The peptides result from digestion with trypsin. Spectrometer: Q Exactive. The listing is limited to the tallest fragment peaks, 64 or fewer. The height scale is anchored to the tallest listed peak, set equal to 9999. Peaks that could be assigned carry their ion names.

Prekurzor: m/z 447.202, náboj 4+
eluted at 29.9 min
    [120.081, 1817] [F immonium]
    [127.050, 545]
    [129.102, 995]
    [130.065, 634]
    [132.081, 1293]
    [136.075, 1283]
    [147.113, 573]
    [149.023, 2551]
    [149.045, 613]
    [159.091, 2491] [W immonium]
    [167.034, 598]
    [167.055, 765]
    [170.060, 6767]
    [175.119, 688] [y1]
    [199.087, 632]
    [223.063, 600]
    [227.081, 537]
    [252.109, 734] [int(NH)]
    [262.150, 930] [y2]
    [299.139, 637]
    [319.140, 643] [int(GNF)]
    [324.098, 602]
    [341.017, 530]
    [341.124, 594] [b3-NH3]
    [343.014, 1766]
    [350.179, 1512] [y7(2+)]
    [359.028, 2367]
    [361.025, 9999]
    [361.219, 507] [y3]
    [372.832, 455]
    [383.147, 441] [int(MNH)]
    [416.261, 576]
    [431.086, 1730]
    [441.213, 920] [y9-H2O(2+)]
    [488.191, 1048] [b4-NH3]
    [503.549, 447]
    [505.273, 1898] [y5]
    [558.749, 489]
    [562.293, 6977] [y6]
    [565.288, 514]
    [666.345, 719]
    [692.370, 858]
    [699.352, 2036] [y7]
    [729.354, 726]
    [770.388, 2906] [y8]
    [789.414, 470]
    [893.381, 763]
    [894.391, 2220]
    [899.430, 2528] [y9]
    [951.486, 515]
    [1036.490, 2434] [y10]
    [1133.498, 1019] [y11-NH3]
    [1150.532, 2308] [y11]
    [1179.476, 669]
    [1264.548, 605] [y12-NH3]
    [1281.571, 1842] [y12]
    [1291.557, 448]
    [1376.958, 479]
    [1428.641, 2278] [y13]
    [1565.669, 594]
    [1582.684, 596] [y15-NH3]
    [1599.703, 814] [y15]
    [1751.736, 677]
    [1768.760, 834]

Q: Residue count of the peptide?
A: The peptide is 16 residues long.

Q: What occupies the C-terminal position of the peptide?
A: R, arginine.

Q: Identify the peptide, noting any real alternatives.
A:
1. WGNFMNHEAHGGSVSR [99%]

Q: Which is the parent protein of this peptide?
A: Prolipoprotein diacylglyceryl transferase (EIH03_13645, A0AB37XRN0), residues 138 to 153.

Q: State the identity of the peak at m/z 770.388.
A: m/z 770.388 is y8: the last 8 residues (AHGGSVSR), charge 1+.